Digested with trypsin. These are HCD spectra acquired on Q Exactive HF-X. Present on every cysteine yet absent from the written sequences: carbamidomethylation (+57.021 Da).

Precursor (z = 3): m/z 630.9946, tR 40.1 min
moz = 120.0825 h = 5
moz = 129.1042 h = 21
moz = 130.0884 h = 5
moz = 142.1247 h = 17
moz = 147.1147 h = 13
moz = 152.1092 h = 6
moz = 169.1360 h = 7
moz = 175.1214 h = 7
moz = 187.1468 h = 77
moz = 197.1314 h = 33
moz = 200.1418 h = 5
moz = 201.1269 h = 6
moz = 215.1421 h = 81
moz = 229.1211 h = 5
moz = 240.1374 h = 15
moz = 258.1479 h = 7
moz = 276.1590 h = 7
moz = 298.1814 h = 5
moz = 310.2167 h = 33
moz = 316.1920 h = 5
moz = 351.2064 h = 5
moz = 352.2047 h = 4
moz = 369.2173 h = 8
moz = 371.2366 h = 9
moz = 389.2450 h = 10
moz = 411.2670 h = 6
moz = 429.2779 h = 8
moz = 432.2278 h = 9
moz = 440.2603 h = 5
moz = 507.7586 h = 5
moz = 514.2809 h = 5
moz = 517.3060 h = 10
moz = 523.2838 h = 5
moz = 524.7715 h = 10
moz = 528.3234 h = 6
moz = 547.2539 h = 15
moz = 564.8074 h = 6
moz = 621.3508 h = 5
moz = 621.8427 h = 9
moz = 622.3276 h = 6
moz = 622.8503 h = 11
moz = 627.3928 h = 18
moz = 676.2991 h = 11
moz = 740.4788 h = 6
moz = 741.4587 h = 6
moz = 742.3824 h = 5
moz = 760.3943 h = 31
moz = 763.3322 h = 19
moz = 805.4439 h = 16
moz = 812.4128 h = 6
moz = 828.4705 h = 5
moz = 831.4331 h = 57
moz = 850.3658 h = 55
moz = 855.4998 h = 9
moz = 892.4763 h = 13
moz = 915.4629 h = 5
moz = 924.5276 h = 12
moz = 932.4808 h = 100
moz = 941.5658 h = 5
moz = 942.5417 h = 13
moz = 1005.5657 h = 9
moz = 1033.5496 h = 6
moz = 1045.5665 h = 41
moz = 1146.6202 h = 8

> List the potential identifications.
KALNTVIDSVSSEDQER [very strong, 99%]

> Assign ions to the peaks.
175.1214 -> y1; 200.1418 -> b2; 432.2278 -> y3; 528.3234 -> b5; 547.2539 -> y4; 627.3928 -> b6; 676.2991 -> y5; 740.4788 -> b7; 763.3322 -> y6; 850.3658 -> y7; 855.4998 -> b8; 924.5276 -> b9-H2O; 942.5417 -> b9

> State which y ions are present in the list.
y1, y3, y4, y5, y6 and y7.

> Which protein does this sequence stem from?
Hydroxymethylglutaryl-CoA synthase (CKN69_05820, A0A2R8A2H4, Carnobacterium divergens), residues 242 to 258 (shared; other genes: 1).